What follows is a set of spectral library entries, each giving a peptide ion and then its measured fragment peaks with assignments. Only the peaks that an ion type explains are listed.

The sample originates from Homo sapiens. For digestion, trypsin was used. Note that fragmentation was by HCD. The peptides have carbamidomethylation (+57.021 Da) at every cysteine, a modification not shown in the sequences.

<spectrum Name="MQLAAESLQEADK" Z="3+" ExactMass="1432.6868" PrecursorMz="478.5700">
<mz>129.102 130.086 147.113 173.128 183.113 201.123 256.166 260.106 262.138 333.178 444.224 462.219 515.263 572.266 573.253 590.276 703.357 713.329 790.400</mz>
<intensity>18.0 20.0 19.1 26.4 10.2 18.6 12.7 49.7 13.9 40.8 25.6 53.8 27.0 15.8 79.8 100.0 41.7 23.9 25.3</intensity>
<assignment>"y1-H2O" "y1-NH3" "y1" "internal SL-CO" "internal SL-H2O" "internal SL" "internal LAA" "b2" "y2" "y3" "b4" "y4" "b5" "y5-H2O" "y5-NH3" "y5" "y6" "b7-H2O" "y7"</assignment>
</spectrum>
Estimated confidence: firm, 99%

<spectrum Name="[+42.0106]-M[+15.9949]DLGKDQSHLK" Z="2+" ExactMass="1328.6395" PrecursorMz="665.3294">
<mz>129.102 130.086 147.113 186.124 190.054 241.082 251.151 260.197 305.081 354.166 390.170 397.256 456.749 484.289 513.291 535.733 570.805 612.348 633.329 727.375 855.471 912.492 933.400 1006.461 1025.576 1140.603</mz>
<intensity>41.1 14.4 32.8 12.1 95.5 20.4 10.9 33.6 100.0 9.8 9.1 21.2 20.8 16.9 25.0 12.7 13.7 19.8 57.7 42.1 16.5 81.2 9.4 10.5 12.3 20.2</intensity>
<assignment>"y1-H2O" "y1-NH3" "y1" "internal GK" "b1" "b2-CH4SO" "internal HL" "y2" "b2" "b3-CH4SO" "a3" "y3" "y8(2+)" "y4" "y9(2+)" "b9(2+)" "y10(2+)" "y5" "parent-CH4SO(2+)" "y6" "y7" "y8" "b8" "b9-CH4SO" "y9" "y10"</assignment>
</spectrum>
Estimated confidence: firm, 99%